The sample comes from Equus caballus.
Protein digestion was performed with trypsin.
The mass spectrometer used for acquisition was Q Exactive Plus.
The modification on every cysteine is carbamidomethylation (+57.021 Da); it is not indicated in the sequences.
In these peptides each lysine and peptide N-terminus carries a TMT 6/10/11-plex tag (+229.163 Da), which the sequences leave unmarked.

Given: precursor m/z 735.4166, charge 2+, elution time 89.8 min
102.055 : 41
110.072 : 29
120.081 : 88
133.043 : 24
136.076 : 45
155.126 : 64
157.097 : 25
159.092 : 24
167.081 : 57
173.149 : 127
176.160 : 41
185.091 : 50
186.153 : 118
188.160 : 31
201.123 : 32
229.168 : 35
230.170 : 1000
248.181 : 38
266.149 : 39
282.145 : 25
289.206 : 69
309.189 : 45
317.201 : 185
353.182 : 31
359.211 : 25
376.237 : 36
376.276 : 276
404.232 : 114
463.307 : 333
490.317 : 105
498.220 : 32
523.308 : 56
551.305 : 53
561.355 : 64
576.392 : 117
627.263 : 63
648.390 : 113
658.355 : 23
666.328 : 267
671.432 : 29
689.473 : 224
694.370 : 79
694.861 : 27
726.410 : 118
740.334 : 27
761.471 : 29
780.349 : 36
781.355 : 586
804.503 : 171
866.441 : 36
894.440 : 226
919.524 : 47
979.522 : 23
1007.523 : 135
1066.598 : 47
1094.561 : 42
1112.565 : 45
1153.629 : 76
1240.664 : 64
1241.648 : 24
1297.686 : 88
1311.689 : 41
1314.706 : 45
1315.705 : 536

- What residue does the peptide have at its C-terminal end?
  Residue: lysine (K).

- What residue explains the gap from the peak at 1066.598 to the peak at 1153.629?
  Gap: 87.031 | Match: serine (S) | Residue mass: 87.032

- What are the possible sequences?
  SSFDDLISK (confidence 99%)

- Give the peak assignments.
  376.276 = y1 +K | 463.307 = y2 +S | 576.392 = y3 +I | 689.473 = y4 +L | 804.503 = y5 +D | 919.524 = y6 +D | 1066.598 = y7 +F | 1153.629 = y8 +S | 317.201 = b1 +S | 404.232 = b2 +S | 551.305 = b3 +F | 666.328 = b4 +D | 781.355 = b5 +D | 894.440 = b6 +L | 1007.523 = b7 +I | 1094.561 = b8 +S | 289.206 = a1 | 376.237 = a2 | 523.308 = a3 | 866.441 = a6 | 726.410 = precursor-H2O^2 | 201.123 = internal IS | 120.081 = imm(F) | 230.170 = cleaved tag